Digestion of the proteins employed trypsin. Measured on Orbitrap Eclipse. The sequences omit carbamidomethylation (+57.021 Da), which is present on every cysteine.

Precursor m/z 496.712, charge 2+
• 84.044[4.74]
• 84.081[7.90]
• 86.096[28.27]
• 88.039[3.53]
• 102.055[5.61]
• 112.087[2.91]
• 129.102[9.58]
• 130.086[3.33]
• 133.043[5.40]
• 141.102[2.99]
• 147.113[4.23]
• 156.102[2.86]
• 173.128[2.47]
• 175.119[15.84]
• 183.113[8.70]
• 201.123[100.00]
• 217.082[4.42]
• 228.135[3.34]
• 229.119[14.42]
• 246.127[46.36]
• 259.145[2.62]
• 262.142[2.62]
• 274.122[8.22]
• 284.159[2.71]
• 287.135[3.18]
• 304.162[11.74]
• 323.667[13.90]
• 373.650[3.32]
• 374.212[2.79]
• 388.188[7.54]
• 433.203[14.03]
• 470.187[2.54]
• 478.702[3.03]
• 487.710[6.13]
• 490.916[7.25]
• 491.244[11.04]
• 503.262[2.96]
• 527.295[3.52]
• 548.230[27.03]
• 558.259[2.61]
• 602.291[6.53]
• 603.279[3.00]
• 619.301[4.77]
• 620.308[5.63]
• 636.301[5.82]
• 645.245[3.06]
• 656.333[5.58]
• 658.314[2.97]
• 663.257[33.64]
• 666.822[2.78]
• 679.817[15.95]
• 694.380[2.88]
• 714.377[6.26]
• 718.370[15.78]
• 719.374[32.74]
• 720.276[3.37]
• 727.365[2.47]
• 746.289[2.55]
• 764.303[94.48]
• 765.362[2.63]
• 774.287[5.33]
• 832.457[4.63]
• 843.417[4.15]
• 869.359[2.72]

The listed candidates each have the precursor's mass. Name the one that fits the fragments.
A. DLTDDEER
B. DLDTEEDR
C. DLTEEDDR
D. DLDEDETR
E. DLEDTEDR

A, i.e. DLTDDEER. Looking at matched b and y ions, we get 7 for A, 4 for B, 4 for C, 3 for D and 3 for E.

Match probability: 0.99
Peaks accounted for:
| m/z | ion |
|---|---|
| 84.044 | imm E-18 |
| 86.096 | imm L/I |
| 88.039 | a1 |
| 102.055 | imm E |
| 112.087 | imm R-17 |
| 175.119 | y1 |
| 201.123 | a2 |
| 217.082 | int. TD |
| 229.119 | b2 |
| 287.135 | y2-17 |
| 304.162 | y2 |
| 373.650 | y6-18^2+ |
| 433.203 | y3 |
| 487.710 | precursor-18^2+ |
| 548.230 | y4 |
| 645.245 | y5-18 |
| 663.257 | y5 |
| 746.289 | y6-18 |
| 764.303 | y6 |